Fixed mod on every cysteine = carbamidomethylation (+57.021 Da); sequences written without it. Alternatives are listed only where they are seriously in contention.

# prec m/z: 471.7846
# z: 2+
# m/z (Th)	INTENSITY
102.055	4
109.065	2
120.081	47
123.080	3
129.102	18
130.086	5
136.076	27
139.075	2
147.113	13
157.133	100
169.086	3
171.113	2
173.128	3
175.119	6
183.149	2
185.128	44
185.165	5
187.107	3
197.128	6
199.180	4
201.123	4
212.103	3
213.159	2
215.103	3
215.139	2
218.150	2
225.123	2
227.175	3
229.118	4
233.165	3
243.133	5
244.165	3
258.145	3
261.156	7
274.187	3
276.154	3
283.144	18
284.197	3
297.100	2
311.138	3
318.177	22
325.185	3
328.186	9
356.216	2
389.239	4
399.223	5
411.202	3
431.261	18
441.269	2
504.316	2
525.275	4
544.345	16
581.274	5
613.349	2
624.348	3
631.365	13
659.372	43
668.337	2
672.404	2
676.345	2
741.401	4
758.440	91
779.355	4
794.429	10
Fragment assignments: 129.102 y1-H2O | 130.086 y1-NH3 | 147.113 y1 | 157.133 a2 | 171.113 internal-IG | 185.128 b2 | 185.165 internal-IV-CO | 187.107 internal-VD-CO | 199.180 internal-II-CO | 201.123 internal-DI-CO | 213.159 internal-IV | 215.103 internal-VD | 227.175 internal-II | 229.118 internal-DI | 261.156 y2 | 284.197 b3 | 318.177 y3 | 328.186 internal-IVD | 399.223 b4 | 431.261 y4 | 441.269 internal-IVDI | 544.345 y5 | 659.372 y6 | 758.440 y7
Candidates, best first:
1. AIVDIIGNK [firm, 99%]
Modified residues: none
Formula: C42H75N11O13
Theoretical neutral mass: 941.5546 Da
Error: +0.1 ppm
Backbone bonds with an ion: 7 of 8
Order not fixed by the main ion series: A1-I2

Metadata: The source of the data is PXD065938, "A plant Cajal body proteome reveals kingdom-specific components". Material from Nicotiana benthamiana was analysed. Enzyme used for proteolysis: trypsin. Fragment peaks have been charge-reduced to 1+ wherever their charge could be determined.